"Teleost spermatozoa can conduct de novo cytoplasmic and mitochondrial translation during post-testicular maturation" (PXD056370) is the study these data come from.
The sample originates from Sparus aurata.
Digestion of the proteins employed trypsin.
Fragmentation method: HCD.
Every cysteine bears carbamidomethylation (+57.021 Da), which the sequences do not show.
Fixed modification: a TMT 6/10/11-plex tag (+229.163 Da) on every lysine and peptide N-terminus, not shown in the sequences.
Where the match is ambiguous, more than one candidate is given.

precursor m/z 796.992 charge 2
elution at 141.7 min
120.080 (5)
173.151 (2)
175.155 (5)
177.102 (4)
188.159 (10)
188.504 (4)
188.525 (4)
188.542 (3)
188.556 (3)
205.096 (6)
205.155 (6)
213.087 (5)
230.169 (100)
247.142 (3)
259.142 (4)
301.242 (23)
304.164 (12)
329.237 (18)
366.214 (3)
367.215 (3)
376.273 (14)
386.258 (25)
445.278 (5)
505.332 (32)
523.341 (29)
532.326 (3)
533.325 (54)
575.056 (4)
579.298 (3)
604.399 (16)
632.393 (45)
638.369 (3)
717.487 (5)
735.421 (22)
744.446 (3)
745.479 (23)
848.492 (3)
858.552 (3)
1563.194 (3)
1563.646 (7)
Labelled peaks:
| m/z | ion |
|---|---|
| 376.273 | y1 +K |
| 523.341 | y2 +F |
| 638.369 | y3 +D |
| 735.421 | y4 +P |
| 329.237 | b1 +V |
| 386.258 | b2 +G |
| 533.325 | b3 +F |
| 632.393 | b4 +V |
| 745.479 | b5 +L |
| 858.552 | b6 +L |
| 301.242 | a1 |
| 505.332 | a3 |
| 604.399 | a4 |
| 717.487 | a5 |
| 177.102 | int(GF-CO) |
| 205.096 | int(GF) |
| 213.087 | int(PD) |
| 247.142 | int(FV) |
| 304.164 | int(GFV) |
| 120.080 | immonium F |
| 230.169 | whole tag |
Peptide: VGFVLLPDFK
Assignment confidence: 0.99
Mods: only the fixed ones; Elemental formula: C73[13C]8H127N13[15N]2O17; Calculated mass: 1591.9743 Da; Bonds covered: 9 of 9; From protein: m7GpppX diphosphatase (DCPS, A0A671Y491)